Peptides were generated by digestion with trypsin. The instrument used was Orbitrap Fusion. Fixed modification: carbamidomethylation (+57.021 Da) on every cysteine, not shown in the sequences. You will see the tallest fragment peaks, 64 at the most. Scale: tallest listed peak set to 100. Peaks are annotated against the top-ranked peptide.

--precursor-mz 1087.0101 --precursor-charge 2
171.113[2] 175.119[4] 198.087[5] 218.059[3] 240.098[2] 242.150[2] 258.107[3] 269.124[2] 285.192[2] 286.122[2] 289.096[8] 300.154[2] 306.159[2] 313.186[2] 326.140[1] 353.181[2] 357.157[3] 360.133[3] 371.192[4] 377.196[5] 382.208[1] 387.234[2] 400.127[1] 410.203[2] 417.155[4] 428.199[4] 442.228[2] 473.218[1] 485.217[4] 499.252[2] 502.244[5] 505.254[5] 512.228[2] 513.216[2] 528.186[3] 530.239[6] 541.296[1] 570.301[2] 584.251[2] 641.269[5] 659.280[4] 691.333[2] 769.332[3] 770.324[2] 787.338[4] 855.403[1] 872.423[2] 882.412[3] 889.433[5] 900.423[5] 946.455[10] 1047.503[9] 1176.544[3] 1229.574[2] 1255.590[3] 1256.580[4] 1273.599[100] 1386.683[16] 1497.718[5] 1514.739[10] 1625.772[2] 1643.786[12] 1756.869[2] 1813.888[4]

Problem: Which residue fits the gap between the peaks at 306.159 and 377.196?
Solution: Here the gap is 71.037, a match for alanine (A) with its residue mass of 71.037.

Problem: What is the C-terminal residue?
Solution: R = arginine.

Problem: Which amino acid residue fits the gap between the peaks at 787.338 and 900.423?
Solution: Between the peaks lies a gap of 113.085, matching leucine or isoleucine (L/I), for which the residue mass is 113.084.

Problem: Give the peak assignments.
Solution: y1+ +R at 175.12; y2+ +M at 306.16; y3+ +A at 377.20; y4+ +Q at 505.25; y5+ +W at 691.33; y7+ +PT at 889.43; y8+ +G at 946.46; y9+ +T at 1047.50; y10+ +E at 1176.54; y11+ +P at 1273.60; y12+ +L at 1386.68; y13+ +Q at 1514.74; y14+ +E at 1643.79; y15+ +L at 1756.87; y16+ +G at 1813.89; b2+ +GC at 218.06; b3+ +A at 289.10; b4+ +A at 360.13; b5+ +G at 417.16; b6+ +L at 530.24; b7+ +E at 659.28; b8+ +Q at 787.34; b9+ +L at 900.42; y11-H2O+ at 1255.59; y11-NH3+ at 1256.58; y13-NH3+ at 1497.72; y14-H2O+ at 1625.77; b6-H2O+ at 512.23; b7-H2O+ at 641.27; b8-H2O+ at 769.33; b9-H2O+ at 882.41; a6+ at 502.24; a9+ at 872.42; internal-GL at 171.11; internal-EQ-H2O at 240.10; internal-QL at 242.15; internal-EQ at 258.11; internal-GLE at 300.15; internal-AAGL at 313.19; internal-LEQ-H2O at 353.18; internal-LEQ at 371.19

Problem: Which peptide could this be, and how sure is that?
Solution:
- GCAAGLEQLPETGPTWQAMR, 0.99

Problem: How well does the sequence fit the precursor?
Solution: Calc. m/z 1087.0119, error -1.6 ppm.

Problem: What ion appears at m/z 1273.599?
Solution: The annotation at m/z 1273.599 is y11+, which stands for the last 11 residues (PETGPTWQAMR), charge 1+.